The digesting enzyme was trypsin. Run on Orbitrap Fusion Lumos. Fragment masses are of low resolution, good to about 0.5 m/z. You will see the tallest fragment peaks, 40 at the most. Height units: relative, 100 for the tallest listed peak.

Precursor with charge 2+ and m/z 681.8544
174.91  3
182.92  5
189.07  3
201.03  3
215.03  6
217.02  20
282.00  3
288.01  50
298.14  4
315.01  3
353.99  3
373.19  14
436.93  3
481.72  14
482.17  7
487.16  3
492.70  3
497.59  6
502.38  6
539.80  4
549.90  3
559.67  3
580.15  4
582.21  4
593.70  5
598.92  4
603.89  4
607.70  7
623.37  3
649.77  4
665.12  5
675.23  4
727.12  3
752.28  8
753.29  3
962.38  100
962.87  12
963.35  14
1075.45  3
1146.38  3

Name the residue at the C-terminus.
R, arginine.

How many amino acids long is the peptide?
Residue count: 12.

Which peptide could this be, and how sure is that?
SEALPLSYAQQR (secure, 99%)

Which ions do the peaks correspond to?
y1: 174.91
a2: 189.07
b2: 217.02
b3: 288.01
a4: 373.19
y8^2: 481.72
y4: 502.38
y5: 665.12
y6: 752.28
y6 iso1: 753.29
y8: 962.38
y9: 1075.45

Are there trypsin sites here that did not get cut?
Missed cleavages: none.

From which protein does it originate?
Non-ribosomal peptide synthetase (E6A55_27695, A0AAE5ZJE7), residues 72 to 83; it is shared, with other genes numbering 1.

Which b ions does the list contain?
b2 and b3.